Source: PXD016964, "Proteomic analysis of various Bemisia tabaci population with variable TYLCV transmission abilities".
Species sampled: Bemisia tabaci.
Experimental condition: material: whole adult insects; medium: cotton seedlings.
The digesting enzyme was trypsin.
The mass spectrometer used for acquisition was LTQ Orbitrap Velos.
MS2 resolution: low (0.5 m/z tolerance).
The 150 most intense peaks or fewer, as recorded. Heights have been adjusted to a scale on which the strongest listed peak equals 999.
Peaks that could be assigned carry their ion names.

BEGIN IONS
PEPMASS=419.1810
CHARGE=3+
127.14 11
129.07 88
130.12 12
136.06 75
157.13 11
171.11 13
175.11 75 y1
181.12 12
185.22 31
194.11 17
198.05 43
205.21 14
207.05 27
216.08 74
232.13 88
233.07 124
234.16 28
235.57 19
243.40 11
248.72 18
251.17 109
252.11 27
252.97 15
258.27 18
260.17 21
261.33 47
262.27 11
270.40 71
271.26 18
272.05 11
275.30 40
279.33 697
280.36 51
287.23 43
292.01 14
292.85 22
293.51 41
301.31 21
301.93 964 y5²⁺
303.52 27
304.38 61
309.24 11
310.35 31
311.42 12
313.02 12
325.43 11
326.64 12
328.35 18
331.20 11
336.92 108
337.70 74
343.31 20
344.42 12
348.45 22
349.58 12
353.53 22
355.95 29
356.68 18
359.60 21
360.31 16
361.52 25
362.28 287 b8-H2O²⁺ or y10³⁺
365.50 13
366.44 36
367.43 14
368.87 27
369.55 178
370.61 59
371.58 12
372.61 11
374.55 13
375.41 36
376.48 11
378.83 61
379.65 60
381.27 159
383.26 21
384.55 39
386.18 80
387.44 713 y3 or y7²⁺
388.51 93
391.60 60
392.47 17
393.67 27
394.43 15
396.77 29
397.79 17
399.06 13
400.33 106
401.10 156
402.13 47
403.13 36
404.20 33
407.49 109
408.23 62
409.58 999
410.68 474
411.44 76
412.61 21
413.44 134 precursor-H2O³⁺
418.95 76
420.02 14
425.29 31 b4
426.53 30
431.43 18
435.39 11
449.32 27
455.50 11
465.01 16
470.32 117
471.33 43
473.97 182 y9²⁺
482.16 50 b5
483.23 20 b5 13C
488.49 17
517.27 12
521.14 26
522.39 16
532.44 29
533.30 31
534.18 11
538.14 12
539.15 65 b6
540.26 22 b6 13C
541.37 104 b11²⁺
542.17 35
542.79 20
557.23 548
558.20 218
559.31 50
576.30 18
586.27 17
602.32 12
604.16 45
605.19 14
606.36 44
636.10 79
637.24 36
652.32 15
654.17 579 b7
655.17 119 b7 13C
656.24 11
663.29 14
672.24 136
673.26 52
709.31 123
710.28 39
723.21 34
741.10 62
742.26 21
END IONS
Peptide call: DGHDGGDSKPDR
How sure: 99%
Could also be: -
Modified residues: none
Elemental formula: C48H74N18O22
Error: -1.1 ppm
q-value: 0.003
Neutral mass: 1254.521 Da